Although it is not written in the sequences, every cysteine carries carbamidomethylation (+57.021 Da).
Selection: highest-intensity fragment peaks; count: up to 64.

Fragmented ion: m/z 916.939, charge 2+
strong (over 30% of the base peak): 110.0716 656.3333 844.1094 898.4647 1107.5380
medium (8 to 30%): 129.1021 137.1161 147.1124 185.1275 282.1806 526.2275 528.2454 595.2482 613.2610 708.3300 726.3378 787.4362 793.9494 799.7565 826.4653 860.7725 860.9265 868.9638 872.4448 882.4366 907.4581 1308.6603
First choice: ETSHASLPQPEPPGGGGSK
Confidence: good, 90%
Chemical formula: C77H121N23O29
Calculated monoisotopic mass: 1831.8701 Da
Share of listed intensity explained: 54%
Cleavages seen: 6 of 18
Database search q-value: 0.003
Source protein: Transcription factor 20 (TCF20, Q9UGU0)
Protein positions: 646-664
Precursor neutral mass: 1831.863 Da
Residues whose order the peaks leave open: E1-A5, P8-Q9, P10-E11, P12-S18
Annotation: y1 147.1124, y8 656.3333, y10 882.4366, y12 1107.5380, b5 526.2275, b6 613.2610, b7 726.3378, y1-H2O 129.1021, b6-H2O 595.2482, b7-H2O 708.3300, immonium H 110.0716

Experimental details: The sample analysed here came from Homo sapiens. Recorded for this sample: strain: HEK293T; material: nuclear extract pull-down; extract: mononucleosome pull-down, in-gel digest; bait: H2AK119ub1 mononucleosome and unmodified H2A mononucleosome mixed. The digest was prepared with trypsin. Mass spectrometer Q Exactive, fragmentation HCD.